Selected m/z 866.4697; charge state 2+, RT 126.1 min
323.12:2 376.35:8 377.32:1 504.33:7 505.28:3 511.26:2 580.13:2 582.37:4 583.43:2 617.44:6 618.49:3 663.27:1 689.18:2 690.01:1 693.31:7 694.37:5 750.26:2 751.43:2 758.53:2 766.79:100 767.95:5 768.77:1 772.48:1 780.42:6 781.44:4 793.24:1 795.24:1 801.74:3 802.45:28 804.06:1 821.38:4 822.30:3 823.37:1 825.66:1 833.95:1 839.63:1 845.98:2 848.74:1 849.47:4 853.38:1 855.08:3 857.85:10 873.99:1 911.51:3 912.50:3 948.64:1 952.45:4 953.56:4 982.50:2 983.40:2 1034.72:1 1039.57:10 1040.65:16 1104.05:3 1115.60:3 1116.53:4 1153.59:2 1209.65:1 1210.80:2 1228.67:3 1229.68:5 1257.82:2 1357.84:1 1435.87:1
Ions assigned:
y1	376.35
y1 iso1	377.32
y2	504.33
y3	617.44
y3 iso1	618.49
b7	693.31
b8	750.26
y12^2+	766.79
y4	780.42
b9	821.38
y5	911.51
b10	952.45
y7	1039.57
b11	1115.60
b12	1228.67
Possible sequences:
1. (+42.01)-SAPPQGLGAMYLQK(+229.16)	99%
Precursor error: +1.2 ppm; Intensity explained: 52%; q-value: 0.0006; Protein: Uncharacterized protein (PAPYR_5058, A0ABQ8UKQ4); Location: 2-15; Protein's organism: Paratrimastix pyriformis

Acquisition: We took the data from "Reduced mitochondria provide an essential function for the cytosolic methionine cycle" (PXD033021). Sample: Paratrimastix pyriformis. Conditions of this sample: material: cells; tmt channels: differential centrifugation subcellular fractions (LOPIT). enzyme=trypsin. Acquired on Orbitrap Fusion with CID. Fragment m/z values are accurate only to about 0.5.